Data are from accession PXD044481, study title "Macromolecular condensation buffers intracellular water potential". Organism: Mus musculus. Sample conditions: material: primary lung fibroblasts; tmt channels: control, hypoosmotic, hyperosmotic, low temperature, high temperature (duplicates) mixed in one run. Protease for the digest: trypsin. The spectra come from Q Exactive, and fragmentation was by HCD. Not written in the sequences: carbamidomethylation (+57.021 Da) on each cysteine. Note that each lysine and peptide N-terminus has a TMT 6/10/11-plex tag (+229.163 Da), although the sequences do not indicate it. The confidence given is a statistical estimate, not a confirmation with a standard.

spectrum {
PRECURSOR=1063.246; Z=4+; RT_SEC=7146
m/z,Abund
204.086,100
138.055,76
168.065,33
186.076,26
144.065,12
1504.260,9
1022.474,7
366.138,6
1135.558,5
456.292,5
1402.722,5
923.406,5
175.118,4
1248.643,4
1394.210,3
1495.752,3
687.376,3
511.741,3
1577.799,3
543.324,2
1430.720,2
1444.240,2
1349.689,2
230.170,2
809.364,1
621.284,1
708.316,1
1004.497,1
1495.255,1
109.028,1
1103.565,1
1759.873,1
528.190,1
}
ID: GCSSSTNVLLTLDNNVVNGSSPAIR plus an N-glycan near 1445 Da; its composition is open, taking the precursor as the M+1 isotope peak - probable
Observed mass: 4248.955 Da
Fragment assignments: 204.086 = oxonium HexNAc, 138.055 = oxonium HexNAc fragment, 168.065 = oxonium HexNAc-2H2O, 186.076 = oxonium HexNAc-H2O, 144.065 = oxonium HexNAc fragment, 1504.260 = Y1++, 1022.474 = b(8), 366.138 = oxonium HexHexNAc, 1135.558 = b(9), 456.292 = y(4), 1402.722 = Y0++, 923.406 = b(7), 175.118 = y(1), 1248.643 = b(10), 687.376 = y(7), 1577.799 = b(13), 543.324 = y(5), 1349.689 = b(11), 230.170 = tag ion, 809.364 = b(6), 621.284 = b(4), 708.316 = b(5), 528.190 = oxonium Hex2HexNAc